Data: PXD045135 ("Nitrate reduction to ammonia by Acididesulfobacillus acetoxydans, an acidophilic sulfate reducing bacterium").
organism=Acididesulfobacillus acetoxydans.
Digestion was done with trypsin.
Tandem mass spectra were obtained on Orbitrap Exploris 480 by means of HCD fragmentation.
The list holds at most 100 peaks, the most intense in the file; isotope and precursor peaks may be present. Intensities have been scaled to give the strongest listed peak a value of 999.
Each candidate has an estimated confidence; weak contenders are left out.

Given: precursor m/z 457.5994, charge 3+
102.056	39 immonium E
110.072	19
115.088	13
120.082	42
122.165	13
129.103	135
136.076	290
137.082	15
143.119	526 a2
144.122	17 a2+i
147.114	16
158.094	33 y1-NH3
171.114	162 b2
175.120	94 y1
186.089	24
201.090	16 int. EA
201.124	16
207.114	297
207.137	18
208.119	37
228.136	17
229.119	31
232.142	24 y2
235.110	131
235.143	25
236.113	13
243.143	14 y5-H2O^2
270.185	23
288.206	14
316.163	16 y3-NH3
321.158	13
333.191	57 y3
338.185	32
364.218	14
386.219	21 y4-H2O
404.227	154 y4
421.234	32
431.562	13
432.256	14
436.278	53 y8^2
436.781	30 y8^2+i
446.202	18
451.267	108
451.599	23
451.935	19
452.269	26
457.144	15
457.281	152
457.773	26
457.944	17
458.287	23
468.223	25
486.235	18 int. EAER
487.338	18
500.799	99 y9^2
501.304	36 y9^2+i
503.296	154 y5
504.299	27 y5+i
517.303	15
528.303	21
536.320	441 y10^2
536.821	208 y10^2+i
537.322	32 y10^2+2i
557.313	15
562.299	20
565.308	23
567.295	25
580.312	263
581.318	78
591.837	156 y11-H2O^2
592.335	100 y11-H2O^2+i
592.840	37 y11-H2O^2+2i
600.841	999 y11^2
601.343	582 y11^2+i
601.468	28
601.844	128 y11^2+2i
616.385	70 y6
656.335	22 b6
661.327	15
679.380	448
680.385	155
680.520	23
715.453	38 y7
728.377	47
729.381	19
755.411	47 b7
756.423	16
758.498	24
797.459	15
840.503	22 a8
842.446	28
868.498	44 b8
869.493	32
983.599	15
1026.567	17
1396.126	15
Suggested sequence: GLEAERVLVATGR (99%)
PTMs: none
Formula: C58H103N19O19
Theoretical neutral mass: 1369.7678 Da
Mass error: +6.3 ppm
Intensity explained: 59%
Bond coverage: 11 of 12
Source protein: Dihydrolipoyl dehydrogenase (DEACI_0206, A0A8S0Y4F7)
Location: 316-328
Neutral mass: 1369.776 Da
Order not shown by the fragments: G1-L2
Looks chimeric with: AYVELYR (2+), giving 235.110 b2 | 338.185 y2 | 451.267 y3 | 580.312 y4 | 679.380 y5 | 842.446 y6